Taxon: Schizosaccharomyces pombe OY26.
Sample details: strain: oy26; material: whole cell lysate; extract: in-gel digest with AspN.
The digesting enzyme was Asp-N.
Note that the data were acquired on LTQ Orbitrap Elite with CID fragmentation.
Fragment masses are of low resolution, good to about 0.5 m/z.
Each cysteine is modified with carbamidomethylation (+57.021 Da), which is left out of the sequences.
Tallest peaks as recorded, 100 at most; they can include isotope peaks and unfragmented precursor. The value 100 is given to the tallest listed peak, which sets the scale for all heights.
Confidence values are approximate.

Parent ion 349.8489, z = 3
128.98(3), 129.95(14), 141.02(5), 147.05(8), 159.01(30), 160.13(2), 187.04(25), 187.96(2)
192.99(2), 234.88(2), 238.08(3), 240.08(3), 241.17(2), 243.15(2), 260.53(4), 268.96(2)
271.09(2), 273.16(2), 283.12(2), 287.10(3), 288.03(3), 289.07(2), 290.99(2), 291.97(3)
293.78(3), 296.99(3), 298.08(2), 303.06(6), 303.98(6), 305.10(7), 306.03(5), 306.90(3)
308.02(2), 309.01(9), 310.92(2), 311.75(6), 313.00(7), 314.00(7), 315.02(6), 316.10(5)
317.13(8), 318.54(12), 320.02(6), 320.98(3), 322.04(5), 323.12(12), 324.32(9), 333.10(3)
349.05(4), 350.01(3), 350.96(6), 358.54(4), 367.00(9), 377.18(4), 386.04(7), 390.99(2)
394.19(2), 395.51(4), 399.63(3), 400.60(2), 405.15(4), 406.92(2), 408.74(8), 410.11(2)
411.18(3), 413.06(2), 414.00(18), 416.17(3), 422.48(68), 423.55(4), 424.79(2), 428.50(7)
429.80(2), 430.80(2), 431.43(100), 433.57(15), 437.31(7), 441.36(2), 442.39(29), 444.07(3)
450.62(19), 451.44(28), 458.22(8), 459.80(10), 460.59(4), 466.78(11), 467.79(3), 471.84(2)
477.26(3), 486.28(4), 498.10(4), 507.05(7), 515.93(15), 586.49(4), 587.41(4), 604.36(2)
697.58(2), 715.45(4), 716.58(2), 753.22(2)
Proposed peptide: DAEKSKELQ
Confidence in the match: 0.99
PTMs: none
Calculated monoisotopic mass: 1046.5244 Da
Mass error: +0.4 ppm
Intensity explained: 44%
Cleavages seen: 5 of 8
From protein: Heat shock protein sti1 homolog (sti1, Q9USI5)
Protein positions: 380-388
Species: Schizosaccharomyces pombe
Measured neutral mass: 1046.525 Da
Order not fixed by the main ion series: S5-L8
Marked peaks:
y7++	431.43
y7-H2O++	422.48
a2+	159.01
b8-H2O++	442.39
b8++	451.44
b2+	187.04
y1-NH3+	129.95
y8++	466.78
y6++	367.00
y1+	147.05
y5+	604.36